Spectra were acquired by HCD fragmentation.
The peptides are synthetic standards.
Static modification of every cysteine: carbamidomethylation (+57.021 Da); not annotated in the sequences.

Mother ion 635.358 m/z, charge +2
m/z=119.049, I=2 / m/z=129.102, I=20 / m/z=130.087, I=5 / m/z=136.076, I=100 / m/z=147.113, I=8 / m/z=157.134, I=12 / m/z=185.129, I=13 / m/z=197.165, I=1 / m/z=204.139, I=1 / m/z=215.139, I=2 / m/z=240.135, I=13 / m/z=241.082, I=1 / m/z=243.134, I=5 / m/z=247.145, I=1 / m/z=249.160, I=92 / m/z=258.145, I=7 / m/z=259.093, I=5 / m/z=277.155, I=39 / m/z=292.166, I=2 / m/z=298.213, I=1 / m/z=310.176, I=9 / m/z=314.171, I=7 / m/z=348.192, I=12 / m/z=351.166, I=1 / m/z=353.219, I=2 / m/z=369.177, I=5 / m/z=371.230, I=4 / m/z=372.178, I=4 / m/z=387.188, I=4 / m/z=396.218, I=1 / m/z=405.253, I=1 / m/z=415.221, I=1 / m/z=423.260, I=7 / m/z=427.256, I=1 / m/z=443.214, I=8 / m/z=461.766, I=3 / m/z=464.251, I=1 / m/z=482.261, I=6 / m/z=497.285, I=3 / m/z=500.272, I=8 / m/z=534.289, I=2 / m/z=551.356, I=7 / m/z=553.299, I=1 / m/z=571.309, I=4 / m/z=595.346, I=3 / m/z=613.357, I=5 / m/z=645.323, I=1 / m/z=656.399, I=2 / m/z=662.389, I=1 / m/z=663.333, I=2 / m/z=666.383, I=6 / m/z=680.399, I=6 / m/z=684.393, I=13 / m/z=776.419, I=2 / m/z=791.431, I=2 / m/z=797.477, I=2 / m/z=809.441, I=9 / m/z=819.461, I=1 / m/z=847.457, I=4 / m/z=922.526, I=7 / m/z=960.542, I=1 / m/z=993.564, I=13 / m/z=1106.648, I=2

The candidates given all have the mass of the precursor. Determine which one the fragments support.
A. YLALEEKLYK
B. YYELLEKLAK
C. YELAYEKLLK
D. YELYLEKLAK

The peptide is YLALEEKLYK (A). Number of matched b and y ions: 15 for A, 2 for B, 2 for C and 2 for D.

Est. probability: 99%
Fragment matches: 136.076 = imm(Y), 249.160 = a(2), 277.155 = b(2), 129.102 = y(1)-H2O, 993.564 = y(8), 185.129 = int LA, 240.135 = int EK-H2O, 157.134 = int LA-CO, 348.192 = b(3), 310.176 = y(2), 809.441 = y(6), 500.272 = int LEEK, 147.113 = y(1), 443.214 = int ALEE, 423.260 = y(3), 551.356 = y(4), 314.171 = int ALE, 922.526 = y(7), 258.145 = int EK, 680.399 = y(5), 130.087 = y(1)-NH3, 259.093 = int EE, 243.134 = int LE, 369.177 = int EEK-H2O, 371.230 = int EKL, 847.457 = b(7), 372.178 = int LEE, 387.188 = int EEK, 461.766 = y(7)++, 497.285 = y(8)++, 791.431 = y(6)-H2O, 353.219 = int EKL-H2O, 215.139 = int LE-CO, 1106.648 = y(9), 292.166 = y(2)-H2O, 405.253 = y(3)-H2O, 662.389 = y(5)-H2O, 298.213 = int LAL, 960.542 = b(8), 396.218 = y(6)-H2O++, 427.256 = int LALE, 553.299 = b(9)-H2O++, 241.082 = int EE-H2O, 819.461 = a(7)